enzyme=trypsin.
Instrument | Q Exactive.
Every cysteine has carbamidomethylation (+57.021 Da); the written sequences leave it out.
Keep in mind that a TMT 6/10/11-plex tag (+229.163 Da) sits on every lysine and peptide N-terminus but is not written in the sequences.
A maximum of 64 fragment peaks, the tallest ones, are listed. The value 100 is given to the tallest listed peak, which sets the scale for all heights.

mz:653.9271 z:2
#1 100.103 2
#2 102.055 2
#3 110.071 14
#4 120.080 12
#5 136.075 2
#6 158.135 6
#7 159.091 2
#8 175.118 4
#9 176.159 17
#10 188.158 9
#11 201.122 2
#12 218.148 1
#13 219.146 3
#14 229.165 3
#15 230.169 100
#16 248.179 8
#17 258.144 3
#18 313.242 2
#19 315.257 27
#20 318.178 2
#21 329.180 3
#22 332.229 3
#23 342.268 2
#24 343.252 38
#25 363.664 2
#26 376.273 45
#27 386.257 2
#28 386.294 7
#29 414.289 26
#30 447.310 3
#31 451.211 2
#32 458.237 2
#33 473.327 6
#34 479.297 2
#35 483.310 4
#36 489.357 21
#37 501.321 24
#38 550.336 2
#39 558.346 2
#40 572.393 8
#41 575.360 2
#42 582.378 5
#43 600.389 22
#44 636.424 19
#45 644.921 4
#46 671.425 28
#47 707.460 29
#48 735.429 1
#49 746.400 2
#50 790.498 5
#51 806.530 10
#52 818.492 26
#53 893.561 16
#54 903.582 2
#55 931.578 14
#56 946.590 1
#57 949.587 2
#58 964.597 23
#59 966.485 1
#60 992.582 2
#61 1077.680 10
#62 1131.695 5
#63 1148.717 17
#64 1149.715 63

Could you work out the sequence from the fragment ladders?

From precursor m/z 653.9271 and charge 2+, the neutral mass comes to 1305.840 Da.

y series read C-terminus first; origin at water plus a proton (19.018):
y1 376.273: +357.255 = K(+229.16)
y2 489.357: +113.084 = L/I
y3 636.424: +147.067 = F
y4 707.460: +71.036 = A
y5 806.530: +99.070 = V
y6 893.561: +87.031 = S
y7 964.597: +71.036 = A
What is left from the last y ion to MH+: 342.25 = L/I with the terminal +229.16

b ions, from the N-terminus, starting at a proton (1.007):
b1 343.252: +342.245 = L/I with the terminal +229.16
b2 414.289: +71.037 = A
b3 501.321: +87.032 = S
b4 600.389: +99.068 = V
b5 671.425: +71.036 = A
b6 818.492: +147.067 = F
b7 931.578: +113.086 = L/I
From the last b ion up to MH+ less water: 357.26 = K(+229.16)

The matching peptide is LASVAFIK; 1305.843 Da is its calculated mass. The ladders do not distinguish L from I.

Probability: 99%
Marked peaks: 120.080 is imm F; 230.169 is whole tag; 258.144 is internal ASV; 315.257 is a(1)+; 318.178 is internal VAF; 329.180 is internal ASVA; 343.252 is b(1)+; 376.273 is y(1)+; 386.294 is a(2)+; 414.289 is b(2)+; 473.327 is a(3)+; 483.310 is b(3)-H2O+; 489.357 is y(2)+; 501.321 is b(3)+; 572.393 is a(4)+; 582.378 is b(4)-H2O+; 600.389 is b(4)+; 636.424 is y(3)+; 644.921 is prec-H2O++; 671.425 is b(5)+; 707.460 is y(4)+; 790.498 is a(6)+; 806.530 is y(5)+; 818.492 is b(6)+; 893.561 is y(6)+; 903.582 is a(7)+; 931.578 is b(7)+; 946.590 is y(7)-H2O+; 964.597 is y(7)+